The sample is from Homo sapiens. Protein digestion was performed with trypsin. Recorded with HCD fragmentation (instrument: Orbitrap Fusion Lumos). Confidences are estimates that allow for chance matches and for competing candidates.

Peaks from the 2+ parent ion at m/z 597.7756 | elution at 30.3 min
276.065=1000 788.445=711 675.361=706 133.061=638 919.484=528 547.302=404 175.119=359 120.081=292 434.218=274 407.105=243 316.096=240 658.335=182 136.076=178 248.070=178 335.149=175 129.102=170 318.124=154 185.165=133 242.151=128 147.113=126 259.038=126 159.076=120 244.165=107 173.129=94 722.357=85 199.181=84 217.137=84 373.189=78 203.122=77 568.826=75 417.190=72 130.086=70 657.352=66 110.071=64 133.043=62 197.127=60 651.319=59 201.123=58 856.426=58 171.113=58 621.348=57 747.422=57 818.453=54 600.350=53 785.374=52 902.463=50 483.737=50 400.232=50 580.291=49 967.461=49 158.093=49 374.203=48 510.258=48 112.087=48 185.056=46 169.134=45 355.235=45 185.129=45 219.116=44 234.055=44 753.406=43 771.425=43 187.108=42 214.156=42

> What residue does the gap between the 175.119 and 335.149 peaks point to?
For a gap of 160.030, the match is cysteine (C) with carbamidomethylation, with residue mass 160.031.

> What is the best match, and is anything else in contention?
DC(cam)MLQIVC(cam)R (0.99)

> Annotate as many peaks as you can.
mz,ion
112.09,imm(R-NH3)
133.04,imm(C(cam))
158.09,y1-NH3
175.12,y1
214.16,int(LQ-CO)
242.15,int(LQ)
248.07,a2
276.07,b2
318.12,y2-NH3
335.15,y2
355.24,int(LQI)
373.19,int(MLQ)
407.11,b3
417.19,y3-NH3
434.22,y3
547.30,y4
658.34,y5-NH3
675.36,y5
771.43,y6-NH3
788.45,y6
902.46,y7-NH3
919.48,y7